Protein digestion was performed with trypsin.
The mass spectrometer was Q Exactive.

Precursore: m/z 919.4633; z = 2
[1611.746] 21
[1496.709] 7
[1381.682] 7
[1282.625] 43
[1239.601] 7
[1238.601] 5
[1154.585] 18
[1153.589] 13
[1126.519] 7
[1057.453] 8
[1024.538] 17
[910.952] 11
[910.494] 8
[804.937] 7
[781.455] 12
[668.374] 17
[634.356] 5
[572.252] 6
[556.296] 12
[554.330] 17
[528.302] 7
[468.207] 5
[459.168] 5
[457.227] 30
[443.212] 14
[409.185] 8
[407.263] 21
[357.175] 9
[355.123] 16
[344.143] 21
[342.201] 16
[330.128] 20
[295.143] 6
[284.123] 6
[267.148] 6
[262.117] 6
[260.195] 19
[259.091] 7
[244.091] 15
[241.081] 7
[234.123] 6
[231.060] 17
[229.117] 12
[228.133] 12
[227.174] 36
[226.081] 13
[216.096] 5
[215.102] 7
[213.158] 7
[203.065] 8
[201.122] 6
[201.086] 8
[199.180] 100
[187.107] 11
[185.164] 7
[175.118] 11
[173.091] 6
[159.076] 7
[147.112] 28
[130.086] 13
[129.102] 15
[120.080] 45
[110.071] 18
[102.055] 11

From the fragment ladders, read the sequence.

The precursor, m/z 919.4633 with charge state 2+, has neutral mass 1836.912 Da.

Starting from water plus a proton (19.018), the y series reads from the C-terminus:
y1 147.112: +128.094 = K
y2 260.195: +113.083 = L/I
y3 407.263: +147.068 = F
y4 554.330: +147.067 = F
y5 668.374: +114.044 = N
y6 781.455: +113.081 = L/I
y7 910.494: +129.039 = E
y8 1024.538: +114.044 = N
y9 1153.589: +129.051 = E
y10 1282.625: +129.036 = E
y11 1381.682: +99.057 = V
y12 1496.709: +115.027 = D
y13 1611.746: +115.037 = D
Spacing between the final y ion and MH+: 226.17 = a gap consistent with L/I + L/I

b ladder, starting at 1.007 for a proton, read from the N-terminus:
b2 227.174: +226.167 = a gap consistent with L/I + L/I
b3 342.201: +115.027 = D
b4 457.227: +115.026 = D
b5 556.296: +99.069 = V
b 1057.453: +501.157 = an open gap

Partial sequence: <226.167>DDVEENELNFFLK. Any L could be I.

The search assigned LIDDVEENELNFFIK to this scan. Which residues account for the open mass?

LI weighs 226.168, for the gap of 226.167.
The peptide's calculated mass is 1836.915 Da.

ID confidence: 99%
Fragment annotation: 102.055 [Imm-E] | 120.080 [Imm-F] | 129.102 [y1-H2O] | 130.086 [y1-NH3] | 147.112 [y1] | 187.107 [internal DV-CO] | 199.180 [a2] | 201.122 [internal ID-CO] | 203.065 [internal DD-CO] | 215.102 [internal DV] | 216.096 [internal EN-CO] | 226.081 [internal EN-H2O] | 227.174 [b2] | 228.133 [internal LN] | 229.117 [internal ID] | 231.060 [internal DD] | 234.123 [internal NF-CO] | 241.081 [internal EE-H2O] | 244.091 [internal EN] | 259.091 [internal EE] | 260.195 [y2] | 262.117 [internal NF] | 267.148 [internal FF-CO] | 295.143 [internal FF] | 330.128 [internal DDV] | 342.201 [b3] | 344.143 [internal IDD] | 357.175 [internal NEL] | 407.263 [y3] | 409.185 [internal NFF] | 443.212 [internal IDDV] | 457.227 [b4] | 459.168 [internal DDVE] | 528.302 [a5] | 554.330 [y4] | 556.296 [b5] | 668.374 [y5] | 781.455 [y6] | 910.494 [y7] | 910.952 [p-NH3(2+)] | 1024.538 [y8] | 1057.453 [b9] | 1153.589 [y9] | 1154.585 [y9 iso1] | 1282.625 [y10] | 1381.682 [y11] | 1496.709 [y12] | 1611.746 [y13]